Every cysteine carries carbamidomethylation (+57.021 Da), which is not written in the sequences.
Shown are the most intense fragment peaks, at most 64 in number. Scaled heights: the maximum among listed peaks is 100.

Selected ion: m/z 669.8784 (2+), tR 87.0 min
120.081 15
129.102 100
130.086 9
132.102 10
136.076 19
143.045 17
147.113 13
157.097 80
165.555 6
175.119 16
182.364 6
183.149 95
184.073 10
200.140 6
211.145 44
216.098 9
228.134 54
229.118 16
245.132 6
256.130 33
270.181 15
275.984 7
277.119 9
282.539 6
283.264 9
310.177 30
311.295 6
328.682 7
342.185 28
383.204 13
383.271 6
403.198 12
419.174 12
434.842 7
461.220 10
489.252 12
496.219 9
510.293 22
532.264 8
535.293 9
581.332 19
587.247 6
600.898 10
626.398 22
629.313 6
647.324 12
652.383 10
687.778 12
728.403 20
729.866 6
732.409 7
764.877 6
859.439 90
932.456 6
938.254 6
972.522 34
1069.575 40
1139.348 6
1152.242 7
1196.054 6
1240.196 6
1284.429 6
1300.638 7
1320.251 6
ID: [Carbamyl]-ILPIMFASLYK
Certainty: 0.99
Calculated mass: 1337.7417 Da | Mass error: +0.4 ppm | Intensity explained: 61% | Backbone bonds with an ion: 9 of 10 | Order taken from the database: S8-L9
Identified fragments: {"immonium F": 120.081, "a1+": 129.102, "y1-NH3+": 130.086, "immonium Y": 136.076, "y1+": 147.113, "b1+": 157.097, "int. LP-CO": 183.149, "int. LP": 211.145, "int. IM": 245.132, "b2+": 270.181, "y2+": 310.177, "int. PIM": 342.185, "int. PIMF": 489.252, "y4+": 510.293, "y9++": 535.293, "y5+": 581.332, "int. PIMFAS": 647.324, "y6+": 728.403, "y7+": 859.439, "y8+": 972.522, "y9+": 1069.575}

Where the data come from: Biological source: Homo sapiens. Protein cleavage by trypsin. Method used for fragmentation: HCD.